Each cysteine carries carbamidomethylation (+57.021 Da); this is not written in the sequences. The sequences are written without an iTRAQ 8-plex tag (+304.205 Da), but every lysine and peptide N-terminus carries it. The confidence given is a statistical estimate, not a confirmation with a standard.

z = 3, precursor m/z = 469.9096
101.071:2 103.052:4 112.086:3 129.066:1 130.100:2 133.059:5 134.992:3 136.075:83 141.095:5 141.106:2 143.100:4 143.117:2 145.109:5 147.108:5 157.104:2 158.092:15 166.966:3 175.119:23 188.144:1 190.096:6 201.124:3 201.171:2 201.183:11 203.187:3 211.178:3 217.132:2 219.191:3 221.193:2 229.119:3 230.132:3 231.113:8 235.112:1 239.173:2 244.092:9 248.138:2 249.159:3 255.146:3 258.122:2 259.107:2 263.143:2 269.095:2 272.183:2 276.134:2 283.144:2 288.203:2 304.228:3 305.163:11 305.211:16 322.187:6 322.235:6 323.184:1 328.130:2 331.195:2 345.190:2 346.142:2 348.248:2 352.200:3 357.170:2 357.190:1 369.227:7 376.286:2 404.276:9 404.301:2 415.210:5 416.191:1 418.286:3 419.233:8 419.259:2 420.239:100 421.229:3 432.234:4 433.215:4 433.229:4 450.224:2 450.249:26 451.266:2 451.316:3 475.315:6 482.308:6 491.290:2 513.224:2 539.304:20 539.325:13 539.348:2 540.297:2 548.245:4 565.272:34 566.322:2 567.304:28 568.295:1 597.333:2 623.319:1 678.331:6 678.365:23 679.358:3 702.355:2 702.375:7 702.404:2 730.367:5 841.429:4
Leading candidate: DFYLDQFR (99%)
Theoretical neutral mass: 1406.7137 Da
Share of listed intensity explained: 65%
Bond coverage: 7 of 7
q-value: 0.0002
Interpreted peaks: 101.071 Imm-Q, 112.086 Imm-R-NH3, 136.075 Imm-Y, 158.092 y1-NH3, 175.119 y1, 201.124 internal LD-CO, 229.119 internal LD, 244.092 internal DQ, 248.138 internal QF-CO, 276.134 internal QF, 283.144 y4 2+, 305.163 y2-NH3, 305.211 whole tag, 322.187 y2, 420.239 b1, 432.234 y3-H2O, 433.215 y3-NH3, 450.249 y3, 539.304 a2, 548.245 y4-NH3, 565.272 y4, 567.304 b2, 678.365 y5, 702.375 a3, 730.367 b3, 841.429 y6

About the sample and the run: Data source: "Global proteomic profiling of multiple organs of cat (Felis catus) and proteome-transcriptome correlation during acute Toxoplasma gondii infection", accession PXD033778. Sample organism: Felis catus. Sample details: time: 7 days post-infection. The proteins had been digested by trypsin. Source instrument: TripleTOF 5600.